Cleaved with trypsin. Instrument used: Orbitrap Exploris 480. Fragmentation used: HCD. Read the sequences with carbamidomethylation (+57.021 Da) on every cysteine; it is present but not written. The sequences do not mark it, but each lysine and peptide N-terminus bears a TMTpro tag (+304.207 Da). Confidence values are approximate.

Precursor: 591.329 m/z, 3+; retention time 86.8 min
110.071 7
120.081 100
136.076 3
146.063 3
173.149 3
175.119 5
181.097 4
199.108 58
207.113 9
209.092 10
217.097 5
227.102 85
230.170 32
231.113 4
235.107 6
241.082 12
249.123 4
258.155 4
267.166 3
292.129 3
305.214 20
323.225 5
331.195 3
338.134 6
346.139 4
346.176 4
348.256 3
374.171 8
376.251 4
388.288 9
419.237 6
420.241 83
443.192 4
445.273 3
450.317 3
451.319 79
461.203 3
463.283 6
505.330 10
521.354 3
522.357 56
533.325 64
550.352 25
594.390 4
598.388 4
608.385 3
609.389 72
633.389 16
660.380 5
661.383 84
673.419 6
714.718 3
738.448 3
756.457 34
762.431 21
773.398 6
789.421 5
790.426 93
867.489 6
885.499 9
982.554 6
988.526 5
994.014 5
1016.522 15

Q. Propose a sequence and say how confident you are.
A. DLQEPEFSAK [0.99]

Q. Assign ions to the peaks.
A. 120.081 immonium F | 199.108 int. EP-CO | 207.113 int. FS-CO | 209.092 int. EP-H2O | 217.097 int. FS-H2O | 227.102 int. EP | 235.107 int. FS | 305.214 intact tag | 374.171 int. PEF | 420.241 b1 | 451.319 y1 | 461.203 int. PEFS | 505.330 a2 | 522.357 y2 | 533.325 b2 | 609.389 y3 | 633.389 a3 | 661.383 b3 | 738.448 y4-H2O | 756.457 y4 | 762.431 a4 | 773.398 b4-NH3 | 790.426 b4 | 867.489 y5-H2O | 885.499 y5 | 982.554 y6 | 988.526 a6 | 1016.522 b6